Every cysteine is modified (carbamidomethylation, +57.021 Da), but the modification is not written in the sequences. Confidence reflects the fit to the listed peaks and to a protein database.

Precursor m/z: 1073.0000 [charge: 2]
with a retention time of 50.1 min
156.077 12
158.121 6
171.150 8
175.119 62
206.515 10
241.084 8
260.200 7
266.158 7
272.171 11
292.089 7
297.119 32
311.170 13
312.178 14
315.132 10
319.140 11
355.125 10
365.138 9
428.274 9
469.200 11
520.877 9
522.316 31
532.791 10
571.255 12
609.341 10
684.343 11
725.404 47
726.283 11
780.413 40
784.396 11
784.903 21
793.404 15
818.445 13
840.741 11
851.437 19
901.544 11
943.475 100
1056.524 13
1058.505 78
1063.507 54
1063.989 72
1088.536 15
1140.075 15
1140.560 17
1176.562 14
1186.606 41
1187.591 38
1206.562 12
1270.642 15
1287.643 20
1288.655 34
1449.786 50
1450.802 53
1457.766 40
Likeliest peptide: EGQEDQGLTKDYGNSPLHR with an M+1 precursor
ID confidence: 85%
Intensity explained: 56%
Backbone bonds with an ion: 12 of 18
Protein match: Polypyrimidine tract-binding protein 1 (PTBP1, P26599)
Residues: 445-463
Labelled peaks:
- y8, 943.475
- y9, 1058.505
- parent-NH3++, 1063.989
- y1, 175.119
- parent-H2O++, 1063.507
- y10, 1186.606
- y13, 1457.766
- y7, 780.413
- y11 isotope, 1288.655
- b3-H2O, 297.119
- y4, 522.316
- y14-NH3++, 784.903
- y11, 1287.643
- y14++, 793.404
- y2, 312.178
- y14-H2O++, 784.396
- y5, 609.341
- b3, 315.132

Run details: Species: Homo sapiens. Sample conditions: material: colon mucosa biopsy (sigmoid); clinical group: ulcerative colitis (non-inflamed tissue); method: nanoLC C18, Q Exactive Plus, positive DDA, label-free. Cleavage enzyme: trypsin. Fragmentation technique: HCD.